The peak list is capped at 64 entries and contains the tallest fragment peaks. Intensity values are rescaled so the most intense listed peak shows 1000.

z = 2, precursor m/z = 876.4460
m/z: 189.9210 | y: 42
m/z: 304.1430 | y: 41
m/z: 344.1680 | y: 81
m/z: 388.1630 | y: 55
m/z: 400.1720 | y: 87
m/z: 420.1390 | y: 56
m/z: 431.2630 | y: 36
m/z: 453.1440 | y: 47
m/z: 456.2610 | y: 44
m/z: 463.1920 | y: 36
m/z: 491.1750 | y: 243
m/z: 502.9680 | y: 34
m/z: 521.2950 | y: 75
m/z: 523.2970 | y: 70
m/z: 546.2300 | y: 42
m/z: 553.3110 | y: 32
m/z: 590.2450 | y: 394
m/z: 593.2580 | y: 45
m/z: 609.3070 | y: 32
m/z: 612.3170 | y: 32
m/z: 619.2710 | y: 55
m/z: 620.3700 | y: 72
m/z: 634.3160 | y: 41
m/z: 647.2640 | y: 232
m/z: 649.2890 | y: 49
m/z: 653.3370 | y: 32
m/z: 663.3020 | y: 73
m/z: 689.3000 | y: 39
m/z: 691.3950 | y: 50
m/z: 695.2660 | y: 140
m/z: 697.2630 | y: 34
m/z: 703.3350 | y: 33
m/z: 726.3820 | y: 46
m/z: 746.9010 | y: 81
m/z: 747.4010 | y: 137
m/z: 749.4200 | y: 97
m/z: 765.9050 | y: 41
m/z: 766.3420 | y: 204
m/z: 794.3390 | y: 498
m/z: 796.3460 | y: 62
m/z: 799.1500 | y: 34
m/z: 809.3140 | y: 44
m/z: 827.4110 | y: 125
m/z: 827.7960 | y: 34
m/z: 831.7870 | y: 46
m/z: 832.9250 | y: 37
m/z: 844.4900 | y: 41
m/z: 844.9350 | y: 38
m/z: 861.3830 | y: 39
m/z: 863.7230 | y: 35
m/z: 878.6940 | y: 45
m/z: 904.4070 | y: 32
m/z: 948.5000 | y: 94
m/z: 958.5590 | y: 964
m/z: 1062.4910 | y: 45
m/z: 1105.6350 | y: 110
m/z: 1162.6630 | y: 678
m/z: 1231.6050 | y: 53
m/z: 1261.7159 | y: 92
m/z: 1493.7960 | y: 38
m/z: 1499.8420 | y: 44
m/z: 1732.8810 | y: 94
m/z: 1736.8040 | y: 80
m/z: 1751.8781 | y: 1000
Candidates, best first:
- VC[+57.0215]C[+57.0215]AVGFPLGAVTTATK [99%]
Modified residues: carbamidomethylation on C2 and carbamidomethylation on C3 | Chemical formula: C76H126N20O23S2 | Mass error: +1.6 ppm | Explained intensity: 56% | Measured neutral mass: 1750.877 Da
Fragment matches: {"958.5590": "y(10)", "1162.6630": "y(12)", "794.3390": "b(7)", "590.2450": "b(5)", "491.1750": "b(4)", "647.2640": "b(6)", "766.3420": "a(7)", "747.4010": "y(15)^2+ iso1", "1105.6350": "y(11)", "1261.7159": "y(13)", "746.9010": "y(15)^2+", "521.2950": "y(5)", "620.3700": "y(6)", "420.1390": "b(3)", "619.2710": "a(6)", "1231.6050": "b(12)", "691.3950": "y(7)", "844.4900": "y(9)-17", "431.2630": "y(9)^2+", "553.3110": "y(11)^2+"}

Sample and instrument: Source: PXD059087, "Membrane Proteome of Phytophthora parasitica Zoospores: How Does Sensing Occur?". The analysed material came from Phytophthora nicotianae. Conditions of this sample: material: zoospore flagella membrane fraction; time: zoospore stage; medium: V8 liquid medium, then 2% water agar for 7 days, zoospores released in water; extract: membrane-enriched (Mem-PER), SDS-PAGE gel band in-gel tryptic digest. Enzymatic digestion was performed using trypsin. Data were collected on timsTOF Pro.